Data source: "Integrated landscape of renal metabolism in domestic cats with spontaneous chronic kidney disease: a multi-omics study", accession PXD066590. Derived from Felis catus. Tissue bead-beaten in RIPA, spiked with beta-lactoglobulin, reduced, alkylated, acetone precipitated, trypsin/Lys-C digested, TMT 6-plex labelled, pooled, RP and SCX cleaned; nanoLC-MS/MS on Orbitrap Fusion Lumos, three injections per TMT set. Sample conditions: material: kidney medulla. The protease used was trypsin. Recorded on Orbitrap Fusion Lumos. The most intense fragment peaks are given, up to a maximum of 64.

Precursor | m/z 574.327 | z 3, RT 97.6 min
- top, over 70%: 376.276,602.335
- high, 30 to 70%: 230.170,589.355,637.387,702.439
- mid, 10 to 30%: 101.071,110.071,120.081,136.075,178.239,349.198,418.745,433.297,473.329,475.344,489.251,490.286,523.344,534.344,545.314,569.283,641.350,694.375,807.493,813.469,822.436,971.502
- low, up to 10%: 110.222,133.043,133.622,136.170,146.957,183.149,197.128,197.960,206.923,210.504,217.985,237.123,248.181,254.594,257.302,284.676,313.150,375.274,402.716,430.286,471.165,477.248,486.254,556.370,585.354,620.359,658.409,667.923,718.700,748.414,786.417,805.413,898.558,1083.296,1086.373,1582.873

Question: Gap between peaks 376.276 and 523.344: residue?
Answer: The spacing comes out at 147.068. That corresponds to phenylalanine (F), residue mass 147.068.

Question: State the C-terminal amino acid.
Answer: K, that is, lysine.

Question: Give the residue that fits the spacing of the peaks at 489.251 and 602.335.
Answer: With a residue mass of 113.084, leucine or isoleucine (L/I) matches the gap of 113.084.

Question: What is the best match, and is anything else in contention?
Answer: [TMT6plex]-DSGLPSQGLNFK[TMT6plex] (almost certain, 99%)

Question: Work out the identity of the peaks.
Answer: 101.071: Imm-Q | 120.081: Imm-F | 230.170: whole tag | 313.150: internal PSQ | 376.276: y(1) | 489.251: b(3) | 523.344: y(2) | 602.335: b(4) | 620.359: y(3)-17 | 637.387: y(3) | 786.417: b(6) | 807.493: y(5) | 971.502: b(8)